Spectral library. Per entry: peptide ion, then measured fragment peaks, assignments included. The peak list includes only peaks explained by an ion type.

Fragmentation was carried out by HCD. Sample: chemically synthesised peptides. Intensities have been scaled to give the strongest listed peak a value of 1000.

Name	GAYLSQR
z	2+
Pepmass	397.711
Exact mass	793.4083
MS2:
peak_mz 129.066; I 79; label b2
peak_mz 136.076; I 1000; label immonium Y
peak_mz 158.092; I 14; label y1-17
peak_mz 175.119; I 135; label y1
peak_mz 207.113; I 31; label AY-28 internal
peak_mz 216.098; I 43; label SQ internal
peak_mz 235.107; I 11; label AY internal
peak_mz 249.160; I 201; label YL-28 internal
peak_mz 277.155; I 35; label YL internal
peak_mz 286.151; I 41; label y2-17
peak_mz 292.129; I 83; label b3
peak_mz 303.177; I 47; label y2
peak_mz 324.677; I 14; label y5-18^2
peak_mz 372.200; I 11; label y3-18
peak_mz 373.182; I 56; label y3-17
peak_mz 388.706; I 22; label parent-18^2
peak_mz 390.209; I 729; label y3
peak_mz 485.283; I 41; label y4-18
peak_mz 486.271; I 33; label y4-17
peak_mz 503.293; I 624; label y4
peak_mz 649.331; I 22; label y5-17
peak_mz 666.357; I 315; label y5
Match confidence: almost certain